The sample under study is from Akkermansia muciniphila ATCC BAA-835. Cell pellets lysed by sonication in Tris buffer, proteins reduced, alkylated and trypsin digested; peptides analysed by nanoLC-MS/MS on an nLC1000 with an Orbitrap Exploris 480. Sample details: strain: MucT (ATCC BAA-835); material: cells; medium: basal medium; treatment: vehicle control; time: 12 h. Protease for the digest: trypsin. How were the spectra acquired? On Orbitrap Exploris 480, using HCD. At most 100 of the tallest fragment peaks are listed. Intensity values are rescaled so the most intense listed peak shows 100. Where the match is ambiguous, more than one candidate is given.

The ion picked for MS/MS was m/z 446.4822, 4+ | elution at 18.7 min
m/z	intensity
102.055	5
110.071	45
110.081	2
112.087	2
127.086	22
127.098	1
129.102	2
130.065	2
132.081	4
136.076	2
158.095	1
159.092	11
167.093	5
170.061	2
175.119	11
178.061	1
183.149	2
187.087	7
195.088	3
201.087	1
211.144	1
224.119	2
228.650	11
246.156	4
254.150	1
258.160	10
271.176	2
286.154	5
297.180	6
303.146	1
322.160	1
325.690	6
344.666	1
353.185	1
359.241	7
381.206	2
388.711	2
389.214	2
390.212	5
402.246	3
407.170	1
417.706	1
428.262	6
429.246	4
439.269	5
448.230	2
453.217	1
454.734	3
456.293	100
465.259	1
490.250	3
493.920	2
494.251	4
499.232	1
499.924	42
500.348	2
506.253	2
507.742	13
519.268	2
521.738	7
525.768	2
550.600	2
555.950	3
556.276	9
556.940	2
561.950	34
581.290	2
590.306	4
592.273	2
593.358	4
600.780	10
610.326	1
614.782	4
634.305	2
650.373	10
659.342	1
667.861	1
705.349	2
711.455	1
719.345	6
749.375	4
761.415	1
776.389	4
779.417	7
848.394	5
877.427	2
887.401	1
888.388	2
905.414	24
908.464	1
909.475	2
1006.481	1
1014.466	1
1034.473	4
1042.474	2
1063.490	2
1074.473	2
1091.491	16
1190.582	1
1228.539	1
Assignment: VWYRQAAEEGHPLAR [99%]
Modifications: none; Elemental formula: C80H119N25O22; Intensity explained: 63%; Bond coverage: 13 of 14; Protein match: Sel1 domain protein repeat-containing protein (Amuc_2163, B2UPU2); Organism: Akkermansia muciniphila; Order taken from the database: R4-Q5
Explained peaks: Imm-E (102.055), Imm-H (110.071), Imm-R-NH3 (112.087), Imm-Y (136.076), y1-NH3+ (158.095), Imm-W (159.092), internal-GH-CO (167.093), y1+ (175.119), internal-PL-CO (183.149), internal-GH (195.088), internal-AE (201.087), internal-PL (211.144), y4++ (228.650), y2+ (246.156), a2+ (258.160), b2+ (286.154), y5++ (297.180), y6++ (325.690), y3+ (359.241), y7-H2O++ (381.206), y7++ (390.212), y4-NH3+ (439.269), internal-YRQ (448.230), y8++ (454.734), y4+ (456.293), y9++ (490.250), y13+++ (499.924), internal-WYR (506.253), internal-YRQA (519.268), y10++ (525.768), y14+++ (561.950), y11-NH3++ (581.290), y5+ (593.358), y6+ (650.373), y12-NH3++ (659.342), y12++ (667.861), y13++ (749.375), y7-H2O+ (761.415), y7+ (779.417), y8+ (908.464), y8+ M+1 (909.475)